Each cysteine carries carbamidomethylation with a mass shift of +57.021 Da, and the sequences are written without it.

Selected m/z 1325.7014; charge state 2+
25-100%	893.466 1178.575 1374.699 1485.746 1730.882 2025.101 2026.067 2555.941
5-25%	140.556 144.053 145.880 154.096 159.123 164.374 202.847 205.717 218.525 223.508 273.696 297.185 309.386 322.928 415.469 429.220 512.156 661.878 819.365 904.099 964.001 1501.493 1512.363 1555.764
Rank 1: AVQGGAAAPVVGAVQPVPGMPPMPQAPR [low]
Measured neutral mass: 2649.388 Da
Peak labels: y8 = 893.466 | y11 = 1178.575 | y13 = 1374.699 | y14-NH3 = 1485.746 | y20 = 2025.101

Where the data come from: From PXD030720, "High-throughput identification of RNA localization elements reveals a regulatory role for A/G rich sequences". Source species: Mus musculus. Recorded for this sample: material: RNA pull-down eluate from differentiated neuronal cell lysate; extract: desthiobiotinylated RNA affinity purification. Enzyme used for proteolysis: trypsin. The instrument in this experiment was Q Exactive HF. Fragment peaks have been charge-reduced to 1+ wherever their charge could be determined.